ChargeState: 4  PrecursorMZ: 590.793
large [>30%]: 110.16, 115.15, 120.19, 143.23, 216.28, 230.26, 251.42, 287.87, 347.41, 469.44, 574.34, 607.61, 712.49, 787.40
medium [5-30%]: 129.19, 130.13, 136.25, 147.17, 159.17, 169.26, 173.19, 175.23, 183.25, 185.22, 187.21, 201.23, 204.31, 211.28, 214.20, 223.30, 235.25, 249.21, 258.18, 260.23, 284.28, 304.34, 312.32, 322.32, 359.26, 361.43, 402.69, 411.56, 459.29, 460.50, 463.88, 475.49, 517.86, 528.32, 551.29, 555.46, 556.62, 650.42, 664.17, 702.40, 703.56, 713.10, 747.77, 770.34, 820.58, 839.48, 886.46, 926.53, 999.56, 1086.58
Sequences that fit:
1) HIAHDFTDPLTWSHNRVEGK, 0.99
Modified residues: none; Monoisotopic mass: 2359.1458 Da; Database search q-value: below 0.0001; Measured neutral mass: 2359.143 Da
Ions assigned: 287.87 = b5^2+, 110.16 = H immonium, 120.19 = F immonium, 469.44 = b8^2+, 712.49 = y12^2+, 230.26 = b4^2+, 251.42 = b2, 607.61 = y10^2+, 574.34 = b5 or b10^2+, 159.17 = W immonium, 361.43 = b6^2+, 129.19 = y1-18, 223.30 = a2, 147.17 = y1, 187.21 = y2-17, 517.86 = b9^2+, 664.17 = y11^2+, 926.53 = y8, 322.32 = b3, 204.31 = y2, 770.34 = y13^2+, 475.49 = y12^3+, 839.48 = y7, 459.29 = b4, 463.88 = y8^2+, 820.58 = y14^2+, 702.40 = y6

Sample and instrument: Experimental condition: organism: Salmonella enterica serovar Typhimurium; material: cells; medium: M9CA medium with glucose. Protease used: trypsin. Measured on Orbitrap Fusion Lumos. Fragments were measured at unit resolution, so match them within 0.5 m/z.